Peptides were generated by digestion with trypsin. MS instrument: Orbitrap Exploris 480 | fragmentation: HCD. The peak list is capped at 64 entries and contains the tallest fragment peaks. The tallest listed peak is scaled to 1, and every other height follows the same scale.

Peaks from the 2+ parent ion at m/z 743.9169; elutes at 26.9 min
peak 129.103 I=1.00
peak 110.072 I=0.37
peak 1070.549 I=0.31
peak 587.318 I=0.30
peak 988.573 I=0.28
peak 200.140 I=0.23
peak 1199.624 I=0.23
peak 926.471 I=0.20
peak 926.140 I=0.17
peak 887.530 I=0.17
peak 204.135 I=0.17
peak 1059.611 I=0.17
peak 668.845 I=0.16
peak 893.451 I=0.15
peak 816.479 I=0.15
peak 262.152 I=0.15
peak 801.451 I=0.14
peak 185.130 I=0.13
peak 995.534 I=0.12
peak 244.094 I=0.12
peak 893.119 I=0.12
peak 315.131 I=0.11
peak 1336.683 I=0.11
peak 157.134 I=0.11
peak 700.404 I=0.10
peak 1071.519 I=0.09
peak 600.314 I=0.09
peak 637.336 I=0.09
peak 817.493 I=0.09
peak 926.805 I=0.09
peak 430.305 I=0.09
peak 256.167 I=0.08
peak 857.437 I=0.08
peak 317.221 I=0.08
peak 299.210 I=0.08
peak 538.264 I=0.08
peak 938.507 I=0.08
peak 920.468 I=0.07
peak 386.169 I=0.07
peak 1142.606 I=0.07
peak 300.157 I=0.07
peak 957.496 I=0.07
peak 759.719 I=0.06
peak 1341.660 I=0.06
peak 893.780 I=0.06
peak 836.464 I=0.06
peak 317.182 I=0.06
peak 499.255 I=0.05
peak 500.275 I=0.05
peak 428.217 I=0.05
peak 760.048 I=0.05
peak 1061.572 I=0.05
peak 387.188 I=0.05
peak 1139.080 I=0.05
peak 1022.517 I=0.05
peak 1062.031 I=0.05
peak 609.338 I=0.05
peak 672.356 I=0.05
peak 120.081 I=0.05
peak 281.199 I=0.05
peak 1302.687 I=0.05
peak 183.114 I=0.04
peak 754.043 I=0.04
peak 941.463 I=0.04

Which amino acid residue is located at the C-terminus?
K (lysine).

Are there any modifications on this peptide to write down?
Modifications to report: none.

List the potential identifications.
  IADQATAASDILIGK [secure]

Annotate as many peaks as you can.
{"129.103": "y1-H2O", "988.573": "y10", "887.530": "y9", "204.135": "y2", "1059.611": "y11", "816.479": "y8", "185.130": "b2", "315.131": "int(ADQ)", "157.134": "a2", "430.305": "y4", "317.221": "y3", "386.169": "int(ADQA)", "300.157": "b3", "499.255": "b5", "428.217": "b4", "387.188": "int(ASDI)", "1302.687": "y13"}
Looks chimeric with: AKVTEGIHPETVFMVHGFGHTLPVESR [z=4] - b2 200.140, y2 262.152, b3 299.210, y5 587.318, y6 700.404, y7 801.451, b8 836.464, y8 938.507, y9 995.534, y10 1142.606, y11 1199.624, y12 1336.683